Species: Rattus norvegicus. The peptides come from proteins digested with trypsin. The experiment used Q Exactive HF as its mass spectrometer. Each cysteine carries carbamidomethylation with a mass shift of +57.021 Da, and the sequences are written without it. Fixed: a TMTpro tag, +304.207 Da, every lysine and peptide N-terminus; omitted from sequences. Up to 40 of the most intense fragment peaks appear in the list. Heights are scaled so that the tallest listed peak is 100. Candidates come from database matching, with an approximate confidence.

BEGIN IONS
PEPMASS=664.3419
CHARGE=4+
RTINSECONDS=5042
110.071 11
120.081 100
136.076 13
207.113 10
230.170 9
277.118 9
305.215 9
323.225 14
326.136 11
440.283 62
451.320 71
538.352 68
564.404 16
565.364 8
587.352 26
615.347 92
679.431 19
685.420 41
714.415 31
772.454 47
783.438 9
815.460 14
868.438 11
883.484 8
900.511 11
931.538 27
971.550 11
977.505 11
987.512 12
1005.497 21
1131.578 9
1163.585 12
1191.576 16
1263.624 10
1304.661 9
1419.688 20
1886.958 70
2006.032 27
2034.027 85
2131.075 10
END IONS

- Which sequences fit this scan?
  YFVSEGFELFCAQSFSK (very high)

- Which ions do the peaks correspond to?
  120.081: imm F | 136.076: imm Y | 277.118: int FE | 305.215: whole tag | 440.283: a1 | 451.320: y1 | 538.352: y2 | 587.352: a2 | 615.347: b2 | 685.420: y3 | 714.415: b3 | 772.454: y4 | 783.438: b4-18 | 883.484: y5-17 | 900.511: y5 | 971.550: y6 | 987.512: b6 | 1131.578: y7 | 1263.624: b8